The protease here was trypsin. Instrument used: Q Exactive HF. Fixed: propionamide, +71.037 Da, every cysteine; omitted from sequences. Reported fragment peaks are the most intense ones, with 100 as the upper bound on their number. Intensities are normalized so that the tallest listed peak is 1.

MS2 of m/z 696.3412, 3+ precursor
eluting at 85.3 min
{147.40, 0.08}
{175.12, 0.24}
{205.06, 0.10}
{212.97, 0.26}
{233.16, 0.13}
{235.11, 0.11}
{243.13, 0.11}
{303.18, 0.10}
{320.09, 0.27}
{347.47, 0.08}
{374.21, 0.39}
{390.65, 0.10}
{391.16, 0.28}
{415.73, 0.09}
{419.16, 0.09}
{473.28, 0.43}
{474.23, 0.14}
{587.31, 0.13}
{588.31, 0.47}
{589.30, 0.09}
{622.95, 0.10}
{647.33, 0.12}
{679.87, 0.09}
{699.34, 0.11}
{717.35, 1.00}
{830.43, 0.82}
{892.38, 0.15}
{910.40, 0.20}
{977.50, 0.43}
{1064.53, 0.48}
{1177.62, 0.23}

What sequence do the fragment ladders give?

The precursor at m/z 696.3412, charge 3+, has a neutral mass of 2086.002 Da.

y ions read from the C-terminal end; the starting point is water plus a proton (19.018):
y1 175.12: +156.10 = R
y2 303.18: +128.06 = Q
y3 374.21: +71.03 = A
y4 473.28: +99.07 = V
y5 588.31: +115.03 = D
y6 717.35: +129.04 = E
y7 830.43: +113.08 = L/I
y8 977.50: +147.07 = F
y9 1064.53: +87.03 = S
y10 1177.62: +113.09 = L/I
From the last y ion to the intact peptide (MH+): 909.39 = a gap of unknown composition

Stepping through the b ions from the N-terminus, beginning from a proton (1.007):
b2 205.06: +204.05 = maybe G + M(+15.99); order not shown
b3 320.09: +115.03 = D
b4 419.16: +99.07 = V
b 910.40: +491.24 = a gap of unknown composition

Putting the steps together: [204.05]DV[491.24]LSFLEDVAQR. This is not a full sequence. Any L could be I.

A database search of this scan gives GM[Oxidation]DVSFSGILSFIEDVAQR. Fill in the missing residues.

- GM[Oxidation]: calculated 204.057, observed 204.05
- SFSGI: calculated 491.238, observed 491.24
Total: 2086.004 Da calculated, 2086.002 Da from the precursor.

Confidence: 0.99
Ions assigned:
175.12 y1
303.18 y2
374.21 y3
473.28 y4
588.31 y5
717.35 y6
830.43 y7
415.73 y7²⁺
977.50 y8
1064.53 y9
1177.62 y10
205.06 b2
320.09 b3
419.16 b4
910.40 b9
699.34 y6-H2O
892.38 b9-H2O
391.16 a4
235.11 int(SF)
243.13 int(IE)